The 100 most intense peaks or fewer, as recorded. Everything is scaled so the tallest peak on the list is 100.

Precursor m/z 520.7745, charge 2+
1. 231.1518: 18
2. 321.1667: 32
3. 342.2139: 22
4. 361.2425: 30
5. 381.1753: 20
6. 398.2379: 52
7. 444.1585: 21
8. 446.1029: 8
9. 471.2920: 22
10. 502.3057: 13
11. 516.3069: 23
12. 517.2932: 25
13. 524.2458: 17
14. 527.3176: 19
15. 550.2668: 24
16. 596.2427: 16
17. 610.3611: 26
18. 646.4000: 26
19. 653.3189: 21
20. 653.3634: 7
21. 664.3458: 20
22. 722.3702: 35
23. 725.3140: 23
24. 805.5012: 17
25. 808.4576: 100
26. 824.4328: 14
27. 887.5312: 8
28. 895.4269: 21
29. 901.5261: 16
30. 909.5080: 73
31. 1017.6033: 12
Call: MTYQGVLTK
Assignment confidence: fairly high
Also possible: none in contention
PTMs: none
Formula: C46H77N11O14S
Calculated mass: 1039.5372 Da
Mass error: -2.7 ppm
Intensity explained: 33%
Cleavages seen: 3 of 8
Measured neutral mass: 1039.534 Da
Order not fixed by the main ion series: Y3-V6, L7-K9
Fragment assignments:
ion	m/z
y3	361.2425
QGVL internal	398.2379
y7	808.4576
y8	909.5080

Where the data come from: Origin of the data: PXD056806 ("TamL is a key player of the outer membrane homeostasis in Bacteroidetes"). The sample analysed here came from Flavobacterium johnsoniae. The sample: medium: CYE medium. Cleavage enzyme: trypsin. Measured on timsTOF Pro.